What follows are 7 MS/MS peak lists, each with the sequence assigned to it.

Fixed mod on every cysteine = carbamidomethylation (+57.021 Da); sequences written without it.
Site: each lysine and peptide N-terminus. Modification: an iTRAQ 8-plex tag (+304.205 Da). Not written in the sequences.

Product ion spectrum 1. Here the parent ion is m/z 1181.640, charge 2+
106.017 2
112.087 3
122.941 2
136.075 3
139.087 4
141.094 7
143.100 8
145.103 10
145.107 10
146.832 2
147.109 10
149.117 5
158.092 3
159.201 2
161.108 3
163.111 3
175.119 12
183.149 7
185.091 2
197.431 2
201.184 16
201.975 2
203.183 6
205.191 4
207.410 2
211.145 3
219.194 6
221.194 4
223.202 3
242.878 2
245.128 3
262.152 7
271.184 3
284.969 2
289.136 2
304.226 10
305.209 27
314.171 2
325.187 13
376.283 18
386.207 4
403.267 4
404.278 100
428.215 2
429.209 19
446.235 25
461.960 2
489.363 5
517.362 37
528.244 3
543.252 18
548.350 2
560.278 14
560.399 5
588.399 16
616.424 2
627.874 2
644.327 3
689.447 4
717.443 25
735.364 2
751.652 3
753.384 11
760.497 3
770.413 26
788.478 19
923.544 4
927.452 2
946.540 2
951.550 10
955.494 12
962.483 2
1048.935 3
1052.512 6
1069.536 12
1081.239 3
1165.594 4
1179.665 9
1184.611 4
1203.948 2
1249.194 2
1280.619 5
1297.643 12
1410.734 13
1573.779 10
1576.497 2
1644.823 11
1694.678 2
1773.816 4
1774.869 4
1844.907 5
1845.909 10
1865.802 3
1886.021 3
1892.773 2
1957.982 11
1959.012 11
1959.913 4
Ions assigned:
175.12	y1
262.15	y2
446.24	y4
560.28	y5
770.41	y7
955.49	y9
1069.54	y10
1297.64	y12
1410.73	y13
1573.78	y14
1644.82	y15
1844.91	y17
1957.98	y18
404.28	b1
517.36	b2
588.40	b3
717.44	b4
788.48	b5
951.55	b6
1179.67	b8
158.09	y1-NH3
245.13	y2-NH3
429.21	y4-NH3
543.25	y5-NH3
753.38	y7-NH3
1052.51	y10-NH3
1165.59	y11-NH3
1280.62	y12-NH3
376.28	a1
489.36	a2
560.40	a3
689.45	a4
923.54	a6
183.15	int(PI-CO)
185.09	int(PS)
211.15	int(PI)
314.17	int(LAE)
325.19	int(PIN)
112.09	imm(R-NH3)
136.08	imm(Y)
305.21	whole tag
1845.91	y17 isotope
Matches: {"VLAEAYLDINGQPINPSSR selected as M+1": "99%"}
Bonds covered: 15 of 18
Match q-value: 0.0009

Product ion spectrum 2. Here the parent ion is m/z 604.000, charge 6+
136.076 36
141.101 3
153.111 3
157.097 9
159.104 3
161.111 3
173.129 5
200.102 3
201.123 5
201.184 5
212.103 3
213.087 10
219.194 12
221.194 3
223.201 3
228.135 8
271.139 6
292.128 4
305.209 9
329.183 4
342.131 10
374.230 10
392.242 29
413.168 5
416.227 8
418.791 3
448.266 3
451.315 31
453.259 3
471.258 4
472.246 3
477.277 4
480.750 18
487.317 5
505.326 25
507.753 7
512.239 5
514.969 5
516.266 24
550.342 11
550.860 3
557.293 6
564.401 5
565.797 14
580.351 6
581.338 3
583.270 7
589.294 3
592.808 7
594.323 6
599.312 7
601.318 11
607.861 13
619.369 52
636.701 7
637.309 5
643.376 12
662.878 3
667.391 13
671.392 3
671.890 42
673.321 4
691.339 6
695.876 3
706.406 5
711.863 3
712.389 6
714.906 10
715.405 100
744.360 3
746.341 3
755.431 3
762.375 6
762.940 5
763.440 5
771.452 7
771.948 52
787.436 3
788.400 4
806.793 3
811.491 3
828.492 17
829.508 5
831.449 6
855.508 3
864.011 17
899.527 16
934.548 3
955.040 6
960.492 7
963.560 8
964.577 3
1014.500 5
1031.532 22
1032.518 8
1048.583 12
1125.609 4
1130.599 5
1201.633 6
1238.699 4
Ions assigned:
451.32	y1
580.35	y2
667.39	y3
550.34	y4^2+
607.86	y5^2+
643.38	y6^2+
671.89	y7^2+
448.27	y7^3+
715.41	y8^2+
477.28	y8^3+
771.95	y9^2+
514.97	y9^3+
828.49	y10^2+
864.01	y11^2+
899.53	y12^2+
963.56	y13^2+
392.24	b1
505.33	b2
619.37	b3
831.45	b5
960.49	b6
1031.53	b7
1130.60	b8
1201.63	b9
662.88	y7-H2O^2+
706.41	y8-H2O^2+
762.94	y9-H2O^2+
763.44	y9-NH3^2+
855.51	y11-NH3^2+
955.04	y13-NH3^2+
487.32	b2-H2O
1014.50	b7-NH3
173.13	int(TV-CO)
200.10	int(QA)
201.12	int(TV)
212.10	int(NP)
213.09	int(PD)
228.14	int(IN)
271.14	int(QAA)
292.13	int(AYG)
329.18	int(TVQ)
342.13	int(PDE)
413.17	int(PDEA)
583.27	int(PDEAVA)
136.08	imm(Y)
305.21	whole tag
Matches: {"SINPDEAVAYGATVQAAILSGADKSEK selected as M+1": "95%"}
Bonds covered: 21 of 26
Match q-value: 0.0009

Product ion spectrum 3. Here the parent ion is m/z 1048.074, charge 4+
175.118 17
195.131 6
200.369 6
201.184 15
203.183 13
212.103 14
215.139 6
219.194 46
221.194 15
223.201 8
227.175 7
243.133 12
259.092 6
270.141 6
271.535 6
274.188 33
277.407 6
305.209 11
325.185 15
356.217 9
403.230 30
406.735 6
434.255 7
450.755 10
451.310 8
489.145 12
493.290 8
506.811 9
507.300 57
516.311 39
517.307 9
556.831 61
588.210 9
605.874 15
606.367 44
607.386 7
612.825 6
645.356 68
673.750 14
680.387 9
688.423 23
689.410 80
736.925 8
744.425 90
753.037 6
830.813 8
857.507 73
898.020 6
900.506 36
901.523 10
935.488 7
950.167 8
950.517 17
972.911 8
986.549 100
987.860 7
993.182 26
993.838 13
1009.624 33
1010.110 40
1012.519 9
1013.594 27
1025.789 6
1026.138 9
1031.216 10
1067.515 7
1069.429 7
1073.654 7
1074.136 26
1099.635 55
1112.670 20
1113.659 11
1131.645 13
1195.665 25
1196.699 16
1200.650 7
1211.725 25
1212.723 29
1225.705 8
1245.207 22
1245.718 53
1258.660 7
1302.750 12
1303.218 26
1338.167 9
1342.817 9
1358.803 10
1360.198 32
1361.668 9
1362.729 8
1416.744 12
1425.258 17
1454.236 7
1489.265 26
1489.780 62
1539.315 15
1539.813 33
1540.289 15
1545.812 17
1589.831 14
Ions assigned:
175.12	y1
274.19	y2
403.23	y3
516.31	y4
645.36	y5
744.43	y6
857.51	y7
986.55	y8
1099.64	y9
1212.72	y10
1489.78	y22^2+
1539.32	y23^2+
1200.65	y28^3+
434.26	b1
689.41	b4
900.51	b6
1013.59	b7
1112.67	b8
1211.73	b9
1358.80	b10
1009.62	b13^2+
1074.14	b14^2+
1131.65	b15^2+
1195.67	b16^2+
1245.21	b17^2+
1302.75	b18^2+
1489.27	b21^2+
1545.81	b22^2+
212.10	int(PN)
215.14	int(EL-CO)
227.18	int(LL)
243.13	int(EL)
259.09	int(EE)
325.19	int(PNI)
356.22	int(ELL)
489.15	int(DDEE)
1245.72	b17^2+ isotope
1539.81	y23^2+ isotope
Matches: {"Q[+0.9840]VGVPNIVVFLNKEDQVDDEELLELVELEVR": "98%"}
Bonds covered: 24 of 30
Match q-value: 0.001

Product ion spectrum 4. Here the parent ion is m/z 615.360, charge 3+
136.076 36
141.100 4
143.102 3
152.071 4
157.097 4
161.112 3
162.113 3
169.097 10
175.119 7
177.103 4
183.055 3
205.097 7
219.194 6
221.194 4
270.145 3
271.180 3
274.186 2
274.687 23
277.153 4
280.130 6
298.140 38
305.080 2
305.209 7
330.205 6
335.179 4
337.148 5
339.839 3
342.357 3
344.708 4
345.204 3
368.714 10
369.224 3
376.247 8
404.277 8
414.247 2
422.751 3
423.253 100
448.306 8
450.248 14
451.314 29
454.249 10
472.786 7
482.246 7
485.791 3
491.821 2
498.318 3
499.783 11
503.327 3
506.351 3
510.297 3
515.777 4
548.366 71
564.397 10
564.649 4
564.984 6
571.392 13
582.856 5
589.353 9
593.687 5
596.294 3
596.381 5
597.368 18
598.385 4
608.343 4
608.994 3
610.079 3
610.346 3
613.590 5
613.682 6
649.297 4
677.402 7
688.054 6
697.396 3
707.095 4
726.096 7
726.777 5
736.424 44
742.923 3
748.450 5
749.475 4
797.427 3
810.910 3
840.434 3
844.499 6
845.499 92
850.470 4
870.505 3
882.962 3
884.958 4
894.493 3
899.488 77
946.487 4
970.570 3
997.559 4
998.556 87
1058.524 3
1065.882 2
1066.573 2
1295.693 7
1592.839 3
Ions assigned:
451.31	y1
548.37	y2
274.69	y2^2+
677.40	y3
748.45	y4
845.50	y5
423.25	y5^2+
472.79	y6^2+
404.28	b1
589.35	b4
736.42	b5
899.49	b6
998.56	b7
1295.69	b10
330.21	y3-H2O^2+
414.25	y5-H2O^2+
141.10	int(PA-CO)
169.10	int(PA)
205.10	int(GF)
298.14	int(PAE)
136.08	imm(Y)
305.21	whole tag
Matches: {"VAGGFYVPAEPK selected as M+1": "99%"}
Bonds covered: 9 of 11
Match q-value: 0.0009

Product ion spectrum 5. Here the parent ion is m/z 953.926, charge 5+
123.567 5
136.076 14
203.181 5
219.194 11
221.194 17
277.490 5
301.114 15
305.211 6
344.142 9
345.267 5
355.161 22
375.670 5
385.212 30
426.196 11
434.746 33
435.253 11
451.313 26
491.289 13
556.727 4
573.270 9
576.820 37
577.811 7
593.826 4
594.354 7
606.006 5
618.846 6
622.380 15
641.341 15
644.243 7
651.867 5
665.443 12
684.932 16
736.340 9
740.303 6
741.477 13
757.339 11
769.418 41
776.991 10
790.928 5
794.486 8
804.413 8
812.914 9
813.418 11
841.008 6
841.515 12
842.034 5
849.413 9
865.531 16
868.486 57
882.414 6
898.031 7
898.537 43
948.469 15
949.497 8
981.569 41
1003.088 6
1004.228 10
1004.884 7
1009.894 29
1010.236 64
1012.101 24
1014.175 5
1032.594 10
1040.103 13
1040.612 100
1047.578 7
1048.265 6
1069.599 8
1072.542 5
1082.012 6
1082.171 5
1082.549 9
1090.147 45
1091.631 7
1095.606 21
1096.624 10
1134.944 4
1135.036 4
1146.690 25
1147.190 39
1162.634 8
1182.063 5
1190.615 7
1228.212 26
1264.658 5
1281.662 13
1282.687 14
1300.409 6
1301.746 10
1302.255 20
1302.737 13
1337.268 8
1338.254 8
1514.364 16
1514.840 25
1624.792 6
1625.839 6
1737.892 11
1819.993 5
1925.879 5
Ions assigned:
451.31	y1
665.44	y3
794.49	y4
865.53	y5
684.93	y7^2+
741.48	y8^2+
776.99	y9^2+
841.01	y10^2+
898.54	y11^2+
1012.10	y13^2+
1040.61	y14^2+
1090.15	y15^2+
1146.69	y16^2+
1228.21	y17^2+
1301.75	y18^2+
1337.27	y19^2+
1514.36	y22^2+
1009.89	y22^3+
1047.58	y23^3+
622.38	b3
769.42	b4
868.49	b5
981.57	b6
1095.61	b7
1281.66	b9
1624.79	b12
1737.89	b13
1003.09	y13-H2O^2+
491.29	b2-H2O
1264.66	b9-NH3
301.11	int(NGE)
344.14	int(LDD)
355.16	int(PEQ)
426.20	int(PEQA)
136.08	imm(Y)
305.21	whole tag
841.52	y10^2+ isotope
1010.24	y22^3+ isotope
1147.19	y16^2+ isotope
1302.26	y18^2+ isotope
Matches: {"GFLM[+15.9949]VLNGELDDLPEQAFYLVGNIDQAIAKAETLK selected as M+1": "85%", "GFLM[+15.9949]VLNGELDDLPEQ[+0.9840]AFYLVGNIDQAIAKAETLK": "15%"}
Deamidation and a 13C precursor both add about 1 Da.
Bonds covered: 24 of 34
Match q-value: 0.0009

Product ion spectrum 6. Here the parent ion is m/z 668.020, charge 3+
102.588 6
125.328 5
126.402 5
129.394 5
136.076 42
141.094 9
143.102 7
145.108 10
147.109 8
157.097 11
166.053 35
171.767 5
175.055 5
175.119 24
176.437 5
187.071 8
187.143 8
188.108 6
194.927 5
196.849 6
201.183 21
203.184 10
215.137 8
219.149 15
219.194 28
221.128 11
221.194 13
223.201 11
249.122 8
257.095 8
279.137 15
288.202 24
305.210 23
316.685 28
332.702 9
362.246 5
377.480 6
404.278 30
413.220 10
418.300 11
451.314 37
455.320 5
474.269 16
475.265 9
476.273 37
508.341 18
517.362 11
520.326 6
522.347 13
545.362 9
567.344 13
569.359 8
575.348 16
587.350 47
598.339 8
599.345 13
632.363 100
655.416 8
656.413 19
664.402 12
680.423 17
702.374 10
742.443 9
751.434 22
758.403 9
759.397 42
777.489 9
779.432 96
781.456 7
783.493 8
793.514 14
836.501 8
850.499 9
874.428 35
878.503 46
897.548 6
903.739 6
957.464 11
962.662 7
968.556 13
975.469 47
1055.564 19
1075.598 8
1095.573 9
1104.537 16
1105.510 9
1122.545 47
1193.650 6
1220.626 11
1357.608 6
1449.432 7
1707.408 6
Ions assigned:
175.12	y1
288.20	y2
474.27	y4
587.35	y5
702.37	y6
759.40	y7
874.43	y8
975.47	y9
1122.55	y10
476.27	b2
575.35	b3
632.36	b4
779.43	b5
878.50	b6
957.46	y9-H2O
1104.54	y10-H2O
1105.51	y10-NH3
751.43	a5
157.10	int(VG)
187.07	int(GE)
221.13	int(FT-CO)
249.12	int(FT)
305.21	whole tag
Matches: {"GNVGFVFTN[+0.9840]GDLGEIR selected as M+2": "90%"}
Bonds covered: 13 of 15

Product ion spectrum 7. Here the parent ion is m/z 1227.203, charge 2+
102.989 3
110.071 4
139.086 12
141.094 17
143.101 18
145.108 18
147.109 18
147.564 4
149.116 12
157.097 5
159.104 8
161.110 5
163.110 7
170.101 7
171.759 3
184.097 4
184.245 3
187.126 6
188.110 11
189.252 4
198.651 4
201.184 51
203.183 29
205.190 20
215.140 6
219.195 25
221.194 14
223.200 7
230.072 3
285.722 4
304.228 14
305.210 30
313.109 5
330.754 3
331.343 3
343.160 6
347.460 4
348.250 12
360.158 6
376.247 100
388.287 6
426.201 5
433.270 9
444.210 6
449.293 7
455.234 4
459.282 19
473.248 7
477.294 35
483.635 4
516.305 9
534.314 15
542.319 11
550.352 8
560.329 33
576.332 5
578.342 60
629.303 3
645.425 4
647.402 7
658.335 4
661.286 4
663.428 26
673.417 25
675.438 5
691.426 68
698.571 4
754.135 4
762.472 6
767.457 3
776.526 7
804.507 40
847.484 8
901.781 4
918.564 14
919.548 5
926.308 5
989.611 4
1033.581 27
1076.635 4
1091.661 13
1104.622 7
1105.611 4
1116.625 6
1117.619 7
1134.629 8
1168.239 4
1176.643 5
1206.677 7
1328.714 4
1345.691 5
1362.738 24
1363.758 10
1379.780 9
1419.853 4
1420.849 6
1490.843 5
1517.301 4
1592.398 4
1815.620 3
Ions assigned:
1091.66	y7
1206.68	y8
376.25	b1
477.29	b2
578.34	b3
691.43	b4
804.51	b5
918.56	b6
1033.58	b7
1134.63	b8
1362.74	b10
459.28	b2-H2O
560.33	b3-H2O
673.42	b4-H2O
1116.63	b8-H2O
1345.69	b10-NH3
348.25	a1
550.35	a3
663.43	a4
215.14	int(TL)
343.16	int(IND)
444.21	int(INDT)
305.21	whole tag
1117.62	b8-H2O isotope
Matches: {"ATTLINDTIN[+0.9840]KLEGDLL": "90%"}
Bonds covered: 10 of 16

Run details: The sample is from Phaeodactylum tricornutum. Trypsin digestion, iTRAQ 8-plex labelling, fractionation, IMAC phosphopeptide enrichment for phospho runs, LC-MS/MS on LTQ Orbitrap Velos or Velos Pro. Digested with trypsin. The instrument used was LTQ Orbitrap Velos.